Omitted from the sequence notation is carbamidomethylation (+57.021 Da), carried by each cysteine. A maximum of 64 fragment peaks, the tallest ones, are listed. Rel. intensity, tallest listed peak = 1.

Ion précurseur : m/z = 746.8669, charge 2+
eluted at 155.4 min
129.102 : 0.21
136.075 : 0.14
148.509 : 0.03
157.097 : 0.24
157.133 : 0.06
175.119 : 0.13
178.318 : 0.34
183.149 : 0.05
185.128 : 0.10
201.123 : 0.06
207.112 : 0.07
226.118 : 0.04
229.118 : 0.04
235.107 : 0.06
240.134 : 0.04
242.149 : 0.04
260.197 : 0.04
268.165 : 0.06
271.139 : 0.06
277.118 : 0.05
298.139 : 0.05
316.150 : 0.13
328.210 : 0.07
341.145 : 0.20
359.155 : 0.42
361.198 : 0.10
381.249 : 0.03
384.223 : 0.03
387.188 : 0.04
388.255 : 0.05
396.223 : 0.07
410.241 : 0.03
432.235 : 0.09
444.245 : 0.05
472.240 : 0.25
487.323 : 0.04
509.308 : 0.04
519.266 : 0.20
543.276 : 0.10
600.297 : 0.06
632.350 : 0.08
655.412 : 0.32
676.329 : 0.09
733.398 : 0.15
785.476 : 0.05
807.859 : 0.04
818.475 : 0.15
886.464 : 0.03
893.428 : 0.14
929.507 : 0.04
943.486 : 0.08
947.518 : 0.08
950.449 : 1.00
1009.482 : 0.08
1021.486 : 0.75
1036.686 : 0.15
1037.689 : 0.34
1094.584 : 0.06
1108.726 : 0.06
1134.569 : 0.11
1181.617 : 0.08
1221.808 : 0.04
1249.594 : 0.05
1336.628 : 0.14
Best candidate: (carb)-LSDLAGCTLSAWR, probability 90%
Mods: carbamylation on the N-terminus | Elemental formula: C63H101N19O21S | Error: +3.5 ppm | Bond coverage: 12 of 12 | Measured neutral mass: 1491.719 Da | Residues whose order the peaks leave open: none
Annotation: 175.119 y1, 361.198 y2, 432.235 y3, 519.266 y4, 632.350 y5, 733.398 y6, 893.428 y7, 950.449 y8, 1021.486 y9, 1134.569 y10, 1249.594 y11, 1336.628 y12, 157.097 b1, 359.155 b3, 472.240 b4, 543.276 b5, 600.297 b6, 226.118 b2-18, 341.145 b3-18, 129.102 a1, 444.245 a4, 157.133 internal-LA-28, 185.128 internal-LA, 201.123 internal-LS, 229.118 internal-DL, 242.149 internal-LAG, 298.139 internal-SDL-18, 316.150 internal-SDL, 387.188 internal-SDLA

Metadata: Sample conditions: organism: Homo sapiens; method: Orbitrap Fusion Lumos, trypsin digest, EThcD. Protease: trypsin. Precursor fragmentation: HCD.